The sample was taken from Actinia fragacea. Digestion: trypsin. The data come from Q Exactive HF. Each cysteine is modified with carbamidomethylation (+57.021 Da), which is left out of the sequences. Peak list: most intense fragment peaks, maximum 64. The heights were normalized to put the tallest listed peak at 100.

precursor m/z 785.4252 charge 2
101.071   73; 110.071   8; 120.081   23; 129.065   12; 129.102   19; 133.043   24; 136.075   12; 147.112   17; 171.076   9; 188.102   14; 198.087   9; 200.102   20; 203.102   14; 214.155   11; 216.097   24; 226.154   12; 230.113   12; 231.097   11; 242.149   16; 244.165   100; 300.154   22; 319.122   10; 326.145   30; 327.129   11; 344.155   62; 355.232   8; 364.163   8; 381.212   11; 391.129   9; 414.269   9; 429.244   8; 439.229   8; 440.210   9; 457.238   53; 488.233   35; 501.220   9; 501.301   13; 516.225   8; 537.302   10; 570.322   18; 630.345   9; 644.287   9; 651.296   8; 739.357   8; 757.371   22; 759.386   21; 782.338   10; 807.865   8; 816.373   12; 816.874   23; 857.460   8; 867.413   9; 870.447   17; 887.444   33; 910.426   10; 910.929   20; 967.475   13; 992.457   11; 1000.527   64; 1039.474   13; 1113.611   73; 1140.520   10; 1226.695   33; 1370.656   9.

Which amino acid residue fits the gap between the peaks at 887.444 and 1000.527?
gap=113.083; residue=leucine or isoleucine (L/I); residue mass=113.084

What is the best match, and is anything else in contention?
NTQIILQEESGIPK
Confidence: 99%

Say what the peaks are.
101.07,Imm-Q
129.10,y1-H2O
147.11,y1
188.10,a2
198.09,b2-H2O
214.16,int. QI-CO
216.10,b2
226.15,y2-H2O
230.11,int. TQ
242.15,int. QI
244.17,y2
326.15,b3-H2O
327.13,b3-NH3
344.16,b3
355.23,int. QII
414.27,y4
429.24,a4
439.23,b4-H2O
440.21,b4-NH3
457.24,b4
501.30,y5
570.32,b5
630.35,y6
759.39,y7
887.44,y8
1000.53,y9
1113.61,y10
1226.70,y11

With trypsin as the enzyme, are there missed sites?
None present.

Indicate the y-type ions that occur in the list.
y1, y2, y4, y5, y6, y7, y8, y9, y10 and y11.

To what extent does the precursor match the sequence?
Calculated m/z: 785.4278; error: -3.3 ppm.